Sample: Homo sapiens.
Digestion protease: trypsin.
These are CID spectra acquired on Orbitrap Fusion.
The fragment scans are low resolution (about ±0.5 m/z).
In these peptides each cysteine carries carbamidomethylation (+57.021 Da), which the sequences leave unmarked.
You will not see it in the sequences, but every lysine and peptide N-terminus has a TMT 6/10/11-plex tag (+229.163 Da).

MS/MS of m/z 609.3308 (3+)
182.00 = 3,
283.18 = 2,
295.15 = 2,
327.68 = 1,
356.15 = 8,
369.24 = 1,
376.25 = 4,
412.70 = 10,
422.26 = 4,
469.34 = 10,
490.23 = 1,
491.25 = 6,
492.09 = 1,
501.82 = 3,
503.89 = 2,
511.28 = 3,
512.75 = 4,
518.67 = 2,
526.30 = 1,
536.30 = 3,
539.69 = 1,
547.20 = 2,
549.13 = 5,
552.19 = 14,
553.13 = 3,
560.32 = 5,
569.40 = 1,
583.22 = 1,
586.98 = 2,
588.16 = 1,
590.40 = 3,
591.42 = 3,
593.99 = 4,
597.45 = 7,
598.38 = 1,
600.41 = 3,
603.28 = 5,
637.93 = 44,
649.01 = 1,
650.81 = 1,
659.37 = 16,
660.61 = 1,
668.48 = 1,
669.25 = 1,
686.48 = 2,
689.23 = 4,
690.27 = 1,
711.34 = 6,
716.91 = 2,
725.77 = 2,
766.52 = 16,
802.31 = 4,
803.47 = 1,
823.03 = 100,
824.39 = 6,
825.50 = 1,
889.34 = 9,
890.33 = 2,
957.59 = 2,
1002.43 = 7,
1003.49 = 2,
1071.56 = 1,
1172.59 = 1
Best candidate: APQQGLLSLHPCLY
Chance of being right: 99%
Competing matches: none found
Molecular formula: C80[13C]4H133N20[15N]O22S | Theoretical neutral mass: 1824.9759 Da | Explained intensity: 75% | Backbone bonds with an ion: 9 of 13 | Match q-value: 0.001 | Protein match: Laminin subunit alpha-5 (LAMA5, O15230) | Location: 1134-1147 | Species: Homo sapiens | Termini: one end was not made by the enzyme | Order not shown by the fragments: A1-Q4, P11-C12
Ions assigned:
- 182.00: y1
- 295.15: y2
- 356.15: b5^2+
- 412.70: b6^2+
- 469.34: b7^2+
- 501.82: y8^2+
- 503.89: b8-H2O^2+
- 512.75: b8^2+
- 552.19: y4
- 553.13: y4 iso1
- 560.32: b9-H2O^2+
- 603.28: p-H2O^3+
- 637.93: b10^2+
- 689.23: y5
- 690.27: y5 iso1
- 711.34: b5
- 766.52: b12^2+
- 802.31: y6
- 803.47: y6 iso1
- 823.03: b13^2+
- 824.39: b6
- 825.50: b6 iso1
- 889.34: y7
- 890.33: y7 iso1
- 1002.43: y8
- 1003.49: y8 iso1
- 1172.59: y10